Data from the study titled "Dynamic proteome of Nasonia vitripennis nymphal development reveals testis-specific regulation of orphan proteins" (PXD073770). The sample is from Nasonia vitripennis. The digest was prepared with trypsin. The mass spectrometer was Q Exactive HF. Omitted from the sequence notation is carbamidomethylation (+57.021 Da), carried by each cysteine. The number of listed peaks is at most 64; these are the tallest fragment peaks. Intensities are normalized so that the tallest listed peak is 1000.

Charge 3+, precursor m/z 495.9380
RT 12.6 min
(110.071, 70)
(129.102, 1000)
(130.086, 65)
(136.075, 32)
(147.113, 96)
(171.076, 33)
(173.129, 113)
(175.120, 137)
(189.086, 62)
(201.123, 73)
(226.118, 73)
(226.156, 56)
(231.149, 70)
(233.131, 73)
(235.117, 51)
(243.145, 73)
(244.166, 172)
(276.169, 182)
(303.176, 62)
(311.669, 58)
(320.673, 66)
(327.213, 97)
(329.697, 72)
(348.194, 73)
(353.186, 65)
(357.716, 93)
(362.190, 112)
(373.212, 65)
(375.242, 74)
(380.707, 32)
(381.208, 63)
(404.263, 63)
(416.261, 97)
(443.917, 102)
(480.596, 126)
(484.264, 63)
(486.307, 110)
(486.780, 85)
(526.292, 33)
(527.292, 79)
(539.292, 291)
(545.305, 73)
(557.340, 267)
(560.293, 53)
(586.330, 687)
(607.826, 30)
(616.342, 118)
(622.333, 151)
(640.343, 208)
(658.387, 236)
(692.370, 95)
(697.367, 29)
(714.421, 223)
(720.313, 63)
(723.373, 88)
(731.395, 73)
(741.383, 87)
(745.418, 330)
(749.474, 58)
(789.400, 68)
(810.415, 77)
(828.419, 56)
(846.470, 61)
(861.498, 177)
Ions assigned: [(129.102, "y_1-H2O+"), (130.086, "y_1-NH3+"), (147.113, "y_1+"), (226.156, "y_2-H2O+"), (244.166, "y_2+"), (311.669, "b_6-H2O++"), (320.673, "b_6++"), (327.213, "b_3+"), (329.697, "y_6++"), (362.190, "b_7-H2O++"), (373.212, "y_7++"), (486.307, "y_4+"), (539.292, "b_5+"), (557.340, "y_5+"), (622.333, "b_6-H2O+"), (640.343, "b_6+"), (658.387, "y_6+"), (723.373, "b_7-H2O+"), (741.383, "b_7+"), (745.418, "y_7+"), (810.415, "b_8-H2O+"), (828.419, "b_8+"), (846.470, "y_8+")]
Matches:
- GRLPDTTSTANKPK (0.99)
Mods: none
Elemental formula: C62H108N20O22
Theoretical neutral mass: 1484.7947 Da
Precursor error: -1.7 ppm
Explained intensity: 49%
Backbone bonds with an ion: 9 of 13
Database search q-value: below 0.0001
Neutral mass: 1484.792 Da